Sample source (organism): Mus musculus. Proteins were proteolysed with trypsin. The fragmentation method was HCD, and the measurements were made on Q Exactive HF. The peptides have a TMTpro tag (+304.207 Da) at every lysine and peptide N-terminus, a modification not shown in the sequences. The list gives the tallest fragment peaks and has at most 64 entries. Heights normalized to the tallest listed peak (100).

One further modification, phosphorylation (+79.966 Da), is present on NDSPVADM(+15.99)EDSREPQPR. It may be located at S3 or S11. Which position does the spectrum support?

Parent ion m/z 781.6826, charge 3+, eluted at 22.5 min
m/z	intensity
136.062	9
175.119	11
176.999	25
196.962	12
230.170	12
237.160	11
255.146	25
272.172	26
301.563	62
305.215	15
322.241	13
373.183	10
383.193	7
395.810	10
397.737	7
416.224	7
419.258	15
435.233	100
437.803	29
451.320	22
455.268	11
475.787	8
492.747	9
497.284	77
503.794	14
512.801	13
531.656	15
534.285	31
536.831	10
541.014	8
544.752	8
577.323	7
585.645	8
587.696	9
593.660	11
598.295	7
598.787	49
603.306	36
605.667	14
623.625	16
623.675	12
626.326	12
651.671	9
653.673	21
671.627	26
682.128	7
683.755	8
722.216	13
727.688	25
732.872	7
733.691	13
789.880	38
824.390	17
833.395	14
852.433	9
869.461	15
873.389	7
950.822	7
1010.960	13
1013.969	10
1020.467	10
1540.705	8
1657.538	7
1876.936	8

With the modification at S3, the peptide reads NDS(+79.97)PVADM(+15.99)EDSREPQPR. ion(s): y7++ at 435.233, y8++ at 492.747 and y7+ at 869.461 | fits: S3 | does not fit: S11.

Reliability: 99%
Fragment ions: {"y1+": 175.119, "y2+": 272.172, "y4+": 497.284, "y5+": 626.326, "y7+": 869.461, "y7++": 435.233, "y8++": 492.747, "b1+": 419.258, "b2+": 534.285, "y2-NH3+": 255.146, "y7-NH3+": 852.433, "b3-H3PO4+": 603.306, "SRE internal": 373.183, "PVAD internal": 383.193, "intact tag": 305.215}